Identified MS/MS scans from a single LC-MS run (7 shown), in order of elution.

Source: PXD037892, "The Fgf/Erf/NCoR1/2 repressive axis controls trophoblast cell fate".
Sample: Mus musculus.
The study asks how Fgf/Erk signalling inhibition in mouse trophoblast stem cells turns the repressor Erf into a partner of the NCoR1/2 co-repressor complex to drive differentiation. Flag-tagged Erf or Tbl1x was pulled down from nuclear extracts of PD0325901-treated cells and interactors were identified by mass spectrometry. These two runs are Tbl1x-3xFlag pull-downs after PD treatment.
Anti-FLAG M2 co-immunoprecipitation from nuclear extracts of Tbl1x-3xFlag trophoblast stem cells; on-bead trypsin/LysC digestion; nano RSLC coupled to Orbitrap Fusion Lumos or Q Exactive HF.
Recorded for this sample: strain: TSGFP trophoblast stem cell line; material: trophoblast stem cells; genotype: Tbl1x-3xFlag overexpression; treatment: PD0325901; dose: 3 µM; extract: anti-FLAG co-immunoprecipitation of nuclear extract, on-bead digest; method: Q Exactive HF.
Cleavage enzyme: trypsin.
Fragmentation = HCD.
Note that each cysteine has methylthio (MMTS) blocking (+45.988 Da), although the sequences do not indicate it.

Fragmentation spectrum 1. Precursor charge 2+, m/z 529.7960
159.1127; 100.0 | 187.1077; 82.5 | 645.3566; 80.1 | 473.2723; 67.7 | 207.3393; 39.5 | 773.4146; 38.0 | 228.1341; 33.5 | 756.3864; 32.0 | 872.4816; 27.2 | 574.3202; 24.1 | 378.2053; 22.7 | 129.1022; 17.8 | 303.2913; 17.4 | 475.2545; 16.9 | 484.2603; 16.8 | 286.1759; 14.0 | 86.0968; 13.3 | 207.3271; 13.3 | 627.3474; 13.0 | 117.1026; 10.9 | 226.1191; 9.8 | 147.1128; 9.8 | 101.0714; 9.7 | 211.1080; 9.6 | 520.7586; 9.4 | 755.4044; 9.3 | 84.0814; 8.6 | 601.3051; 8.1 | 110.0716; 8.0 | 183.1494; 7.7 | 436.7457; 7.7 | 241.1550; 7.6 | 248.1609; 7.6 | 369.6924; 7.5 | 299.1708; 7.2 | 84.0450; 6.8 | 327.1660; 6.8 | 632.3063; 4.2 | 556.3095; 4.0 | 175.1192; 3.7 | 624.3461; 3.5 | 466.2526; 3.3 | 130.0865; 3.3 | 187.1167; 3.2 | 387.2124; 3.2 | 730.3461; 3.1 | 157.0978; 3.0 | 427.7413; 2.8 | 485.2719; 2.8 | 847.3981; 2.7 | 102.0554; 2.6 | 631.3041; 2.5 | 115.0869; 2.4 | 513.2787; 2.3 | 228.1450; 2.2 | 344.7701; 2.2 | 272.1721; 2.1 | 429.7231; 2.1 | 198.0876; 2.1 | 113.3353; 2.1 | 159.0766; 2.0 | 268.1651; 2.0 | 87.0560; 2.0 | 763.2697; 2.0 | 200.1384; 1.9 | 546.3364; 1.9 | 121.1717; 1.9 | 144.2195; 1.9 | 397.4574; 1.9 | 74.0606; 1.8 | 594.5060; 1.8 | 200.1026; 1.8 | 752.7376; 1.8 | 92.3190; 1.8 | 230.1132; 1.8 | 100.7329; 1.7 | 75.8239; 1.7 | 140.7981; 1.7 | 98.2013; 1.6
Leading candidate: SVVQATPQTK (confident, 99%)
Precursor error: +0.6 ppm; Bond coverage: 7 of 9; Species: Mus musculus; Observed mass: 1057.577 Da; Order not shown by the fragments: S1-V2, P7-Q8
Fragment ions: 147.1128 = y1 | 248.1609 = y2 | 473.2723 = y4 | 574.3202 = y5 | 645.3566 = y6 | 773.4146 = y7 | 387.2124 = y7 2+ | 872.4816 = y8 | 436.7457 = y8 2+ | 187.1077 = b2 | 286.1759 = b3 | 485.2719 = b5 | 129.1022 = y1-H2O | 130.0865 = y1-NH3 | 556.3095 = y5-H2O | 627.3474 = y6-H2O | 755.4044 = y7-H2O | 756.3864 = y7-NH3 | 378.2053 = y7-H2O 2+ | 427.7413 = y8-H2O 2+ | 268.1651 = b3-H2O | 159.1127 = a2 | 200.1026 = internal QA | 200.1384 = internal VQ-CO | 226.1191 = internal PQ | 228.1341 = internal VQ | 230.1132 = internal QT | 299.1708 = internal VQA | 327.1660 = internal TPQ | 74.0606 = imm(T) | 84.0450 = imm(Q-NH3) | 84.0814 = imm(K-NH3) | 101.0714 = imm(Q)

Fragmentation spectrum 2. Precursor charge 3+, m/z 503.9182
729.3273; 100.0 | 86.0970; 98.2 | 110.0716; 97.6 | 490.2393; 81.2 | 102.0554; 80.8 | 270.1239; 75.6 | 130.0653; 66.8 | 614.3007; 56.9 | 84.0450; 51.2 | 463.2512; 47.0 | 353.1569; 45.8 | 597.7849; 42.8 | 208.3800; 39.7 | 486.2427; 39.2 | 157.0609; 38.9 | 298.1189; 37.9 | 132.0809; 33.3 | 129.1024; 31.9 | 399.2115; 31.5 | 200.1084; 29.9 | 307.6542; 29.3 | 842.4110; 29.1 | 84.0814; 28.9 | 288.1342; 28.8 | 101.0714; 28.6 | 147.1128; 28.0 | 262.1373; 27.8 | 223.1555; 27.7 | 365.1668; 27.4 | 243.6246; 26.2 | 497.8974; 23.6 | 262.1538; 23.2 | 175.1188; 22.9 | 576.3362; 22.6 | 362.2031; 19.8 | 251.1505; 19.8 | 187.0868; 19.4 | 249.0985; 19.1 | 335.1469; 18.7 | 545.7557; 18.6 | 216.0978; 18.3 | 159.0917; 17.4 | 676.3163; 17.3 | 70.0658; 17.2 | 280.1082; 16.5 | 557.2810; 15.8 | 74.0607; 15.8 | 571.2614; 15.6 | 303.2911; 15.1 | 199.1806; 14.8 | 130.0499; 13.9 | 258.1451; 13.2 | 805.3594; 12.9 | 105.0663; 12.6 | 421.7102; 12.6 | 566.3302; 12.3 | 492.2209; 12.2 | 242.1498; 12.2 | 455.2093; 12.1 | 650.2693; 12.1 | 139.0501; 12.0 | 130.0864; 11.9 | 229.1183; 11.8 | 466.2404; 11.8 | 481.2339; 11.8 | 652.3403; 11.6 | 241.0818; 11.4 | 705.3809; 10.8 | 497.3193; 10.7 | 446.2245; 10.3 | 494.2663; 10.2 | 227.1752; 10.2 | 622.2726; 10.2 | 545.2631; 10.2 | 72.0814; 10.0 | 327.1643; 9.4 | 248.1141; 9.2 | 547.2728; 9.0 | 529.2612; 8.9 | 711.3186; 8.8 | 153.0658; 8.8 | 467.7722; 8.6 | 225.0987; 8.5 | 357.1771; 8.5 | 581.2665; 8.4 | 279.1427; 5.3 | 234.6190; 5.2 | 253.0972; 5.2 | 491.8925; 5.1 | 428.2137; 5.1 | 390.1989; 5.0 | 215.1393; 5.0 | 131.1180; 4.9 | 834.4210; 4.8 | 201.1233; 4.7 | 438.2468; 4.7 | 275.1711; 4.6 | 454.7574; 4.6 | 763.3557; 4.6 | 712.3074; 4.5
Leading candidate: KSETTEEELTSQK (probable, 90%)
Precursor error: +8.1 ppm; Bond coverage: 9 of 12; Species: Mus musculus; Observed mass: 1508.733 Da; Order not shown by the fragments: K1-T4
Fragment ions: 147.1128 = y1 | 74.0607 = y1 2+ | 275.1711 = y2 | 362.2031 = y3 | 463.2512 = y4 | 576.3362 = y5 | 705.3809 = y6 | 834.4210 = y7 | 446.2245 = b4 | 547.2728 = b5 | 676.3163 = b6 | 805.3594 = b7 | 129.1024 = y1-H2O | 130.0864 = y1-NH3 | 258.1451 = y2-NH3 | 327.1643 = b3-H2O | 428.2137 = b4-H2O | 529.2612 = b5-H2O | 84.0450 = imm(E-H2O) | 84.0814 = imm(K-NH3) | 86.0970 = imm(L/I) | 101.0714 = imm(Q) | 102.0554 = imm(E)

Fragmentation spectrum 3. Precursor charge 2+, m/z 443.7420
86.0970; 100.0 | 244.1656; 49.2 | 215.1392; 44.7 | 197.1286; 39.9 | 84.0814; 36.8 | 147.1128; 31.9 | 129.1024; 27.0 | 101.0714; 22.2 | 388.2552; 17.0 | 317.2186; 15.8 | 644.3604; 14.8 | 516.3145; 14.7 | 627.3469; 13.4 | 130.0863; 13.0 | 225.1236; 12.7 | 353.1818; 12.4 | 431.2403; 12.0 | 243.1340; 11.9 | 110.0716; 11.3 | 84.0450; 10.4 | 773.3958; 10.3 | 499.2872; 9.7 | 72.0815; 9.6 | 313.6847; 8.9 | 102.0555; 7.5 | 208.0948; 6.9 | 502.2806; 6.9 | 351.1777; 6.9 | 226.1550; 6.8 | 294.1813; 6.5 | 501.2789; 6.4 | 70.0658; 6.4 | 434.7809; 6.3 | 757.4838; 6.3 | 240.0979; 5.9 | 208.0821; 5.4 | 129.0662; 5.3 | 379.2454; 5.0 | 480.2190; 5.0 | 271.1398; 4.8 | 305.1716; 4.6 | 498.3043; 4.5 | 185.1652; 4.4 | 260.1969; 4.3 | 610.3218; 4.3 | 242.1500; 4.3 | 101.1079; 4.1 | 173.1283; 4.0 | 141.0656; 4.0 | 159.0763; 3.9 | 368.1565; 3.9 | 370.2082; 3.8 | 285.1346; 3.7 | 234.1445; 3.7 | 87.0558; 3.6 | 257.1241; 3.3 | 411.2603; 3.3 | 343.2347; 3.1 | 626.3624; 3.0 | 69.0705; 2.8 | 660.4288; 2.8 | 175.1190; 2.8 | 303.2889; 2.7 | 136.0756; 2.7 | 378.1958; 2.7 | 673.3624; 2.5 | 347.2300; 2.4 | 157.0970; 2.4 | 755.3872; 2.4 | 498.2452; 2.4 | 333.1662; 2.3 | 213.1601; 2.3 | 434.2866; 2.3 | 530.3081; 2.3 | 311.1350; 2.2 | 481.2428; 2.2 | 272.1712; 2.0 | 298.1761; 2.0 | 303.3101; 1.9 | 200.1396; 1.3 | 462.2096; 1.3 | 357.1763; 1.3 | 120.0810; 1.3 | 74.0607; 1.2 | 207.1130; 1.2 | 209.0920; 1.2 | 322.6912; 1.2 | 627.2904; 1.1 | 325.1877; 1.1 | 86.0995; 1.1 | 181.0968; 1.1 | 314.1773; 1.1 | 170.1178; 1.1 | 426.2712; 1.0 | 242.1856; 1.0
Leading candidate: IENVHFK (confident, 99%)
Precursor error: -1.6 ppm; Bond coverage: 6 of 6; Species: Mus musculus; Observed mass: 885.469 Da; Order not shown by the fragments: none
Fragment ions: 147.1128 = y1 | 294.1813 = y2 | 431.2403 = y3 | 530.3081 = y4 | 773.3958 = y6 | 243.1340 = b2 | 357.1763 = b3 | 129.1024 = y1-H2O | 130.0863 = y1-NH3 | 755.3872 = y6-H2O | 378.1958 = y6-H2O 2+ | 225.1236 = b2-H2O | 215.1392 = a2 | 351.1777 = internal NVH | 480.2190 = internal ENVH | 498.2452 = internal NVHF | 72.0815 = imm(V) | 84.0450 = imm(E-H2O) | 84.0814 = imm(K-NH3) | 86.0970 = imm(L/I) | 87.0558 = imm(N) | 101.1079 = imm(K) | 102.0555 = imm(E) | 110.0716 = imm(H) | 120.0810 = imm(F)
Likely also present: KPSIILSK/2 at m/z 443.29, with 226.1550 = b2 | 234.1445 = y2 | 347.2300 = y3 | 426.2712 = b4 | 660.4288 = y6 | 757.4838 = y7

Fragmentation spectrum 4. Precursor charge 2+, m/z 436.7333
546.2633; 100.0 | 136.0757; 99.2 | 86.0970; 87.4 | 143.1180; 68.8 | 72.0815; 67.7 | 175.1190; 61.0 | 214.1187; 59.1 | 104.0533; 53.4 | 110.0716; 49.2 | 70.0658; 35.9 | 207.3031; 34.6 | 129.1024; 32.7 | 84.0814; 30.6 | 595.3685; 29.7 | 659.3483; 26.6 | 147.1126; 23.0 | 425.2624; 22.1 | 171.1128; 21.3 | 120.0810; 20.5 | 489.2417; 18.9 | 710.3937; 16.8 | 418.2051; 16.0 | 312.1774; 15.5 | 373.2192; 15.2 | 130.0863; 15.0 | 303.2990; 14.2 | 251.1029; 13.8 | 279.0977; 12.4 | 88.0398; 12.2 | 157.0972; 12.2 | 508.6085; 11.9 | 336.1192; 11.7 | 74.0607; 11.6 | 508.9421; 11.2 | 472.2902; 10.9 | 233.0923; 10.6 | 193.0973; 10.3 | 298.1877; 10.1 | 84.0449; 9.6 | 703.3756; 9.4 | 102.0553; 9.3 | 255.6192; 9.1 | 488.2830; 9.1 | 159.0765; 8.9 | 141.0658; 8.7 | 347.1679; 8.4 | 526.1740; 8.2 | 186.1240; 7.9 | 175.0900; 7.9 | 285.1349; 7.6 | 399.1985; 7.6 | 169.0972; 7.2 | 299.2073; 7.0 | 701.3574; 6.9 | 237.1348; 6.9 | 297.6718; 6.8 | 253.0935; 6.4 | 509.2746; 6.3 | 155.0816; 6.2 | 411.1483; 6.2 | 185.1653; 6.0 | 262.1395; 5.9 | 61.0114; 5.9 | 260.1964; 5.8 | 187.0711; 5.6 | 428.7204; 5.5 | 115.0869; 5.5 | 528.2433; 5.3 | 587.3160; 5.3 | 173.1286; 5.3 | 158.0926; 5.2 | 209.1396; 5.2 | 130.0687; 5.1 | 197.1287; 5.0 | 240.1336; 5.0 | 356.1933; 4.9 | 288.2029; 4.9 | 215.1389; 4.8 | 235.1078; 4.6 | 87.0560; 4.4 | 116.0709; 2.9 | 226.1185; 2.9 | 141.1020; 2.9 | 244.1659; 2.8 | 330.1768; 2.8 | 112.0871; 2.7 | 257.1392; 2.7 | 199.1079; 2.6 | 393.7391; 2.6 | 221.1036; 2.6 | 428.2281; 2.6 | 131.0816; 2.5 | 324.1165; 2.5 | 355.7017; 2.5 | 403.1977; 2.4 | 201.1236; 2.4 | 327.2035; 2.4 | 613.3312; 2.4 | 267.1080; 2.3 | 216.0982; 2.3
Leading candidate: GGVLGAAGDR (confident, 99%)
Precursor error: +1.0 ppm; Bond coverage: 6 of 9; Observed mass: 871.452 Da; Order not shown by the fragments: G1-V3, G8-D9
Fragment ions: 175.1190 = y1 | 347.1679 = y3 | 418.2051 = y4 | 489.2417 = y5 | 546.2633 = y6 | 659.3483 = y7 | 330.1768 = y7 2+ | 214.1187 = b3 | 327.2035 = b4 | 158.0926 = y1-NH3 | 87.0560 = a2 | 186.1240 = a3 | 299.2073 = a4 | 72.0815 = imm(V) | 86.0970 = imm(L/I) | 88.0398 = imm(D) | 112.0871 = imm(R-NH3)

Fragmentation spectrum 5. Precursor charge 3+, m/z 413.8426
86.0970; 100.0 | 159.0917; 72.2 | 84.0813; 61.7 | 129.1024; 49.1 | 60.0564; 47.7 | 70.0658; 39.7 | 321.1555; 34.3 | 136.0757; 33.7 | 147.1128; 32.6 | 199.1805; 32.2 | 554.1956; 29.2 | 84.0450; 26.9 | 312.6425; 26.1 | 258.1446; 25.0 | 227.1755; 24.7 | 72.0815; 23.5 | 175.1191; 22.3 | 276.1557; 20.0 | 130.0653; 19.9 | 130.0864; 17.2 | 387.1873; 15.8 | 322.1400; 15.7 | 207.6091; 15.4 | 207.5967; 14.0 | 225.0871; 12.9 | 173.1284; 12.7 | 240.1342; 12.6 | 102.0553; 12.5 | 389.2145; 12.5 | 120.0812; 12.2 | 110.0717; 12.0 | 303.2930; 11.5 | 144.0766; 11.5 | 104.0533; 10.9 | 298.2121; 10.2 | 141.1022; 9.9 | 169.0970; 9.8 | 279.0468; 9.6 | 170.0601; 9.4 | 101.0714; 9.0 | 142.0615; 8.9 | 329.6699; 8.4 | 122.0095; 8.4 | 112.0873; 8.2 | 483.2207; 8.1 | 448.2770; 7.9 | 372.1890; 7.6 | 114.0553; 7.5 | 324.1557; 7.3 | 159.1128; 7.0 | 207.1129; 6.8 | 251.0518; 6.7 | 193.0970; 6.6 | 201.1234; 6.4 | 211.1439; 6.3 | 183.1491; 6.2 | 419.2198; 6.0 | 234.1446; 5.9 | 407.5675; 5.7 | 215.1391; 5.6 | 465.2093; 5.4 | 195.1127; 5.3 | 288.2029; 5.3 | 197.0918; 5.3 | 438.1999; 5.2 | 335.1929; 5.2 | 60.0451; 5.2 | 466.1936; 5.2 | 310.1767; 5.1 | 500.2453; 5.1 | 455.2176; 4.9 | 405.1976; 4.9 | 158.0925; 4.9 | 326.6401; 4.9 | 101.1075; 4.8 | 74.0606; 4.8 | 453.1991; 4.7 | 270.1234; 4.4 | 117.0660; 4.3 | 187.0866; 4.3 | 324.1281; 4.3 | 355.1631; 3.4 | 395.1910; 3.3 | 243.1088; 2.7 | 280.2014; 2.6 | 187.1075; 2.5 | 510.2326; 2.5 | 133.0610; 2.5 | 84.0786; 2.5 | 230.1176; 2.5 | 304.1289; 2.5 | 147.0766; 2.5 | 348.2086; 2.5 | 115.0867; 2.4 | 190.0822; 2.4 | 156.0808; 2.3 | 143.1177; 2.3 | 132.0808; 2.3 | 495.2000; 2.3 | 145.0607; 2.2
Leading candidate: KENQWCEEK (confident, 99%)
Precursor error: -0.0 ppm; Bond coverage: 7 of 8; Species: Mus musculus; Observed mass: 1238.506 Da; Order not shown by the fragments: K1-E2
Fragment ions: 147.1128 = y1 | 74.0606 = y1 2+ | 276.1557 = y2 | 405.1976 = y3 | 554.1956 = y4 | 258.1446 = b2 | 372.1890 = b3 | 500.2453 = b4 | 129.1024 = y1-H2O | 130.0864 = y1-NH3 | 387.1873 = y3-H2O | 240.1342 = b2-H2O | 355.1631 = b3-NH3 | 483.2207 = b4-NH3 | 101.1075 = a1 | 84.0450 = imm(E-H2O) | 84.0813 = imm(K-NH3) | 101.0714 = imm(Q) | 102.0553 = imm(E) | 159.0917 = imm(W)

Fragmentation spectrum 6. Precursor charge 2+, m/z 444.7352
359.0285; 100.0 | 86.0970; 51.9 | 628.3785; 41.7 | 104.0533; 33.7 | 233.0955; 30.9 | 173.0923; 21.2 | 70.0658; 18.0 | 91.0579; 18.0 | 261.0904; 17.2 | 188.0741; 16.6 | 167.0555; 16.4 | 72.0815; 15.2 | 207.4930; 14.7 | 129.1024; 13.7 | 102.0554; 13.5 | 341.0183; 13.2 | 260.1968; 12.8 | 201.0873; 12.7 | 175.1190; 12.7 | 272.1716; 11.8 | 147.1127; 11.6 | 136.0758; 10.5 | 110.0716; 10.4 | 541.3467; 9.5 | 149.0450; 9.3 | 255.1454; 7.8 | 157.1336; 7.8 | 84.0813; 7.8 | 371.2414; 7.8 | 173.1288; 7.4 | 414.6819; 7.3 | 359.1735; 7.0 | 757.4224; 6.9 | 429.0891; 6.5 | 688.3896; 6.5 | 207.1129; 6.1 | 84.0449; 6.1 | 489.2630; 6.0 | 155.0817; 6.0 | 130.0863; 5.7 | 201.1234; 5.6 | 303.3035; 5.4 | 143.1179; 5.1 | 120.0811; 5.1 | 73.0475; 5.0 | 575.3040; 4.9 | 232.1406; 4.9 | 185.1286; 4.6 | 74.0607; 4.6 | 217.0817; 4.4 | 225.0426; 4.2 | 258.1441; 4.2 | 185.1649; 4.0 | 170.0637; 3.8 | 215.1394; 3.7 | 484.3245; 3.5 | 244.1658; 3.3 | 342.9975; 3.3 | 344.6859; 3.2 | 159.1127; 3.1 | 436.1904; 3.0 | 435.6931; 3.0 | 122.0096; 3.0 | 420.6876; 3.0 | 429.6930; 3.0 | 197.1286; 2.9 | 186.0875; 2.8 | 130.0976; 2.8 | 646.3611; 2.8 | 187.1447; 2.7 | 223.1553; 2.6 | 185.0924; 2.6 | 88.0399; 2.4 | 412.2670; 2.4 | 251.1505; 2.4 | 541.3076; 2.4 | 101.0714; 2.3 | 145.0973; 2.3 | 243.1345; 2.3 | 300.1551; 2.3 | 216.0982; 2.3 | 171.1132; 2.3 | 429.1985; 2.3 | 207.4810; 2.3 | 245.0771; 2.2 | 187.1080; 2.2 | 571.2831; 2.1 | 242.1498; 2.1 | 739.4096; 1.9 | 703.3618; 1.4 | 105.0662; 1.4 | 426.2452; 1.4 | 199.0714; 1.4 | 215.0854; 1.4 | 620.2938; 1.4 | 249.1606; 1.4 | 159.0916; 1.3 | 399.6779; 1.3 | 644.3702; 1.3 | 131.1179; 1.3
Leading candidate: MESGLVPR (confident, 99%)
Precursor error: +2.7 ppm; Bond coverage: 7 of 7; Species: Mus musculus; Observed mass: 887.456 Da; Order not shown by the fragments: none
Fragment ions: 175.1190 = y1 | 272.1716 = y2 | 371.2414 = y3 | 484.3245 = y4 | 541.3467 = y5 | 628.3785 = y6 | 757.4224 = y7 | 261.0904 = b2 | 255.1454 = y2-NH3 | 739.4096 = y7-H2O | 233.0955 = a2 | 258.1441 = internal SGL | 70.0658 = imm(P) | 72.0815 = imm(V) | 84.0449 = imm(E-H2O) | 86.0970 = imm(L/I) | 102.0554 = imm(E) | 104.0533 = imm(M)

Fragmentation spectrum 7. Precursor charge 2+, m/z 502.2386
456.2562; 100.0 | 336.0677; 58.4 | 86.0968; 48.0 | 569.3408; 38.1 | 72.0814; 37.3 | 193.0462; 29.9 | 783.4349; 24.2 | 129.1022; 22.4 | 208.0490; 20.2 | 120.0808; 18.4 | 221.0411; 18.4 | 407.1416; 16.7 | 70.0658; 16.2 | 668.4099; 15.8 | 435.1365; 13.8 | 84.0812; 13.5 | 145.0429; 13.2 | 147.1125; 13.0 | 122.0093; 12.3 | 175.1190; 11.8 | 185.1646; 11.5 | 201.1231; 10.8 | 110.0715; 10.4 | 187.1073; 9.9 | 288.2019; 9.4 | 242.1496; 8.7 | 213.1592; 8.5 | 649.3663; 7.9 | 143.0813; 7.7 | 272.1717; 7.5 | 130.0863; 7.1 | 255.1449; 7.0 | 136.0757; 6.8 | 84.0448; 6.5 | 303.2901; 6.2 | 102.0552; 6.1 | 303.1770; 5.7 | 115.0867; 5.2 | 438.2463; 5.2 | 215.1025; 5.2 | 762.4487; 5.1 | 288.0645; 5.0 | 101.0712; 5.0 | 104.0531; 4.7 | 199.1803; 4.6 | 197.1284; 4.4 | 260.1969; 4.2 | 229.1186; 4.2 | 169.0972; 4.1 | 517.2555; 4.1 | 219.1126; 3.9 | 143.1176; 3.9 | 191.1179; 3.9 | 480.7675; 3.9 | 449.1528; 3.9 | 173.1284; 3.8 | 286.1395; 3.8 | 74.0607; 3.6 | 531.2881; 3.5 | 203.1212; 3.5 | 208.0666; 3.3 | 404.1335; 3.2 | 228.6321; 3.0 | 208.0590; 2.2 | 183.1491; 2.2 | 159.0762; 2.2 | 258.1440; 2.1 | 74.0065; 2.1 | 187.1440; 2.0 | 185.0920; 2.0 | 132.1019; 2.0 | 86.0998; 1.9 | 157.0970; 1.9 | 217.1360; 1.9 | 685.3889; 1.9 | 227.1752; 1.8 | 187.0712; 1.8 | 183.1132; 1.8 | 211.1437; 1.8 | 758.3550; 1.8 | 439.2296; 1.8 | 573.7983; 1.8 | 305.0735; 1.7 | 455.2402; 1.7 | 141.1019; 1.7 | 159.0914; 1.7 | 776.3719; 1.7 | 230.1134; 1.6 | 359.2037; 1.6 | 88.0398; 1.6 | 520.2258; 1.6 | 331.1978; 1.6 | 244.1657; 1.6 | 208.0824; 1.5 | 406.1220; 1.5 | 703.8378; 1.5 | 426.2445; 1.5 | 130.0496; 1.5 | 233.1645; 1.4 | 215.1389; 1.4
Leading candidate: CADVLPSPR (confident, 99%)
Precursor error: -0.0 ppm; Bond coverage: 7 of 8; Species: Mus musculus; Observed mass: 1002.463 Da; Order not shown by the fragments: C1-A2
Fragment ions: 175.1190 = y1 | 272.1717 = y2 | 359.2037 = y3 | 456.2562 = y4 | 228.6321 = y4 2+ | 569.3408 = y5 | 668.4099 = y6 | 783.4349 = y7 | 221.0411 = b2 | 336.0677 = b3 | 435.1365 = b4 | 255.1449 = y2-NH3 | 438.2463 = y4-H2O | 439.2296 = y4-NH3 | 122.0093 = a1 | 193.0462 = a2 | 407.1416 = a4 | 157.0970 = internal PS-CO | 159.0762 = internal AD-CO | 183.1491 = internal LP-CO | 185.0920 = internal PS | 185.1646 = internal VL-CO | 187.0712 = internal AD | 187.1073 = internal DV-CO | 211.1437 = internal LP | 213.1592 = internal VL | 215.1025 = internal DV | 286.1395 = internal ADV | 70.0658 = imm(P) | 72.0814 = imm(V) | 86.0968 = imm(L/I) | 88.0398 = imm(D)